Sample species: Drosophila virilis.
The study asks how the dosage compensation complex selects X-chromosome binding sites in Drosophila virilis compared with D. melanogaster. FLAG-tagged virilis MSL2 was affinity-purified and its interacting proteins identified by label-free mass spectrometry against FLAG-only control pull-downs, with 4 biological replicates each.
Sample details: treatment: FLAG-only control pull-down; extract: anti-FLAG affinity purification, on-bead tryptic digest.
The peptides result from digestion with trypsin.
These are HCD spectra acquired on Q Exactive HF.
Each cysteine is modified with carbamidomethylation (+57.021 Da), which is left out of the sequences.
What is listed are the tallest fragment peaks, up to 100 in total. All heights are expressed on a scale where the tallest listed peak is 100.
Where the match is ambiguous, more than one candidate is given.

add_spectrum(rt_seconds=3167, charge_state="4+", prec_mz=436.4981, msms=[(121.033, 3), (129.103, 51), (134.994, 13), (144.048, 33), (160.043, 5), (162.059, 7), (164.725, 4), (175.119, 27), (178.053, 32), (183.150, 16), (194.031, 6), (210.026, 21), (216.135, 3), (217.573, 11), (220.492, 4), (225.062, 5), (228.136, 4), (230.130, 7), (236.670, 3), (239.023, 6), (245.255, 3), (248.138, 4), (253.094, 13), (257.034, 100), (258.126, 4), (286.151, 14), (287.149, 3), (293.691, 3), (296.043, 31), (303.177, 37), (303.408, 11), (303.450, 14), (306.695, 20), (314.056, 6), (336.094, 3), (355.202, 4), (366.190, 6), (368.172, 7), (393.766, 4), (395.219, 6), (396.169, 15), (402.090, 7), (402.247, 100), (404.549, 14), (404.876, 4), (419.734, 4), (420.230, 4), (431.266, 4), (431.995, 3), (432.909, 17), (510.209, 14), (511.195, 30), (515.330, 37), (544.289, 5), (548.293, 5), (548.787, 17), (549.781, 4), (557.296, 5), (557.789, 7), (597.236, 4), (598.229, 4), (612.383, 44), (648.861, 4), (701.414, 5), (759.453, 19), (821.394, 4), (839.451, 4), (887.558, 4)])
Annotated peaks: 175.119 [y1], 303.177 [y2], 402.247 [y3], 515.330 [y4], 612.383 [y5], 306.695 [y5++], 759.453 [y6], 286.151 [b7+++], 258.126 [b2-H2O], 396.169 [b3-NH3], 510.209 [b4-H2O], 511.195 [b4-NH3], 598.229 [b5-NH3], 557.296 [b9-H2O++], 557.789 [b9-NH3++], 248.138 [a2], 431.995 [precursor-H2O++++], 216.135 [int(SK)], 228.136 [int(VQ)], 253.094 [int(HD)]
Best hit: QFHDSKIKFPLVQR
Assignment confidence: 99%
Runners-up: none close
PTMs: none
Elemental formula: C81H127N23O20
Calculated mass: 1741.9628 Da
Precursor error: +0.3 ppm
Backbone bonds with an ion: 7 of 13
Protein match: 60S ribosomal protein L18a (Dvir\GJ20900, B4LQ31)
Protein positions: 144-157
Observed mass: 1741.963 Da
Order not shown by the fragments: Q1-I7